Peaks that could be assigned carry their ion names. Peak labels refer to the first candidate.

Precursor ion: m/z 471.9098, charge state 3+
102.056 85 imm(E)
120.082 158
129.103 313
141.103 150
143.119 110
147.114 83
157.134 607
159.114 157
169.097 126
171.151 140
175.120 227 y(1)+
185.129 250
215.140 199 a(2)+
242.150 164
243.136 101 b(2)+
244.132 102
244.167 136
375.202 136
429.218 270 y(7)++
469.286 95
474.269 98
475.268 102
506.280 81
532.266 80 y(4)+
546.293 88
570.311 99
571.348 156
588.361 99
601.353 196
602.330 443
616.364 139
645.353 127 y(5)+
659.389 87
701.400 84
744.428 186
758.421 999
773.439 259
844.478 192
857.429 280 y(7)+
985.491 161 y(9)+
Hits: {"LESVGAPDIGHYR": 0.99}
Modified residues: none | Calculated monoisotopic mass: 1412.7048 Da | Precursor mass error: +1.9 ppm | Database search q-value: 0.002 | Protein: Aldolase-type TIM barrel (DEACI_0159, A0A8S0W9T1) | Species: Acididesulfobacillus acetoxydans
Probable co-eluting peptide: ALGVNLAER, charge 2, m/z 471.77; its peaks: b(2)+ 185.129, b(3)+ 242.150, y(3)+ 375.202, y(5)+ 602.330, y(6)+ 701.400, y(7)+ 758.421

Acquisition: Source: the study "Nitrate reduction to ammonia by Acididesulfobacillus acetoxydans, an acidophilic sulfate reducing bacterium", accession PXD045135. The biological source of the sample is Acididesulfobacillus acetoxydans. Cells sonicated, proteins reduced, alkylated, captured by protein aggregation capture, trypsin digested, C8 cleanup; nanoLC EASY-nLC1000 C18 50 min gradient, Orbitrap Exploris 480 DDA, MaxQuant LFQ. Experimental condition: strain: DSM 29876; material: cells; medium: anoxic basal medium with glycerol and yeast extract; time: mid-exponential phase; treatment: nitrate as electron acceptor (20 mM nitrate). Peptides were produced with trypsin as the protease. Spectra were acquired by HCD fragmentation; the instrument was Orbitrap Exploris 480.